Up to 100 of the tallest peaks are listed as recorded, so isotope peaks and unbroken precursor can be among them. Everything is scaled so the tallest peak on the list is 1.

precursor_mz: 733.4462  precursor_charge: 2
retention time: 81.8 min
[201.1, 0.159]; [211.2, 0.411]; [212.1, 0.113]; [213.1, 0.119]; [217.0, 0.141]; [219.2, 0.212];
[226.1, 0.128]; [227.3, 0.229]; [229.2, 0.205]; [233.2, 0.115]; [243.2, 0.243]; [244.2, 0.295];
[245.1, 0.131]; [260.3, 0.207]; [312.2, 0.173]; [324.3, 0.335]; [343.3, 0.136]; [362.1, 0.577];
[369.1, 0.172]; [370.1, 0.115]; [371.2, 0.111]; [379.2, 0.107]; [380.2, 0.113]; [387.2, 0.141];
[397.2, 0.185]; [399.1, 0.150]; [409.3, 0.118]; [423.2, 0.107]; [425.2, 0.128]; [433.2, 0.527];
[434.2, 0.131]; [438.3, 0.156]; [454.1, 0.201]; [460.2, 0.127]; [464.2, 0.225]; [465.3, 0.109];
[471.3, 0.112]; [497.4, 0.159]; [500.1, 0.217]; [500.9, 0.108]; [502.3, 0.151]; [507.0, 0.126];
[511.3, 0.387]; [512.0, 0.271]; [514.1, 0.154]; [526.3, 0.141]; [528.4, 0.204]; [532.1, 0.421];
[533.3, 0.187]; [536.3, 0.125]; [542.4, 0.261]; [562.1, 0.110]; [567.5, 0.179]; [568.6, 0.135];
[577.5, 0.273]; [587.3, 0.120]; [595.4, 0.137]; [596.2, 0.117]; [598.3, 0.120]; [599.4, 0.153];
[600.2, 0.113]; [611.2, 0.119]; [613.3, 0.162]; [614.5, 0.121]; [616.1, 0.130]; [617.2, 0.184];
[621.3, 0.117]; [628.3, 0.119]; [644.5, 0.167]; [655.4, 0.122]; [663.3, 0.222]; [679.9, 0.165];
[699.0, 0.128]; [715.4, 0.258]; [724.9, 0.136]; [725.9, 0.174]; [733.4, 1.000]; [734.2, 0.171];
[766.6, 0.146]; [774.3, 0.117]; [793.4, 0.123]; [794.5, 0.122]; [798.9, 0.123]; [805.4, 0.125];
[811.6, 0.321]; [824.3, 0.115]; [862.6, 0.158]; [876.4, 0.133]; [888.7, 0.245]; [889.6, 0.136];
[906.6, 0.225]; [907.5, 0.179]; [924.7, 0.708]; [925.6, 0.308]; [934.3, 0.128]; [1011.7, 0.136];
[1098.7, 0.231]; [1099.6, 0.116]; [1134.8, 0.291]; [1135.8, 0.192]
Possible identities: {"LPTISTPTIPILLS": 0.99}
Modifications: none
Monoisotopic mass: 1464.8803 Da
Bonds covered: 8 of 13
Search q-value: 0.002
Measured neutral mass: 1464.878 Da
Order not fixed by the main ion series: L1-P2, S5-T6, P7-T8, P10-I11, L13-S14
Peak assignments:
ion	m/z
b2	211.2
y2	219.2
b3	312.2
b4	425.2
y5	542.4
b6-H2O	595.4
b6	613.3
y6	655.4
b8	811.6
b9-H2O	906.6
b9	924.7
b9 isotope	925.6
b11	1134.8
b11 isotope	1135.8

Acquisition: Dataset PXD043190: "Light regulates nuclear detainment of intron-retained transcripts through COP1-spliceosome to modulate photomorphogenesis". Sample: Arabidopsis thaliana. Sample details: genotype: DCS4 overexpression (Flag tag); treatment: immunoprecipitation bait DCS4 (Flag tag). Digestion: trypsin. Fragmentation was carried out by HCD, with Orbitrap Fusion as the instrument. Fragment masses are of low resolution, good to about 0.5 m/z.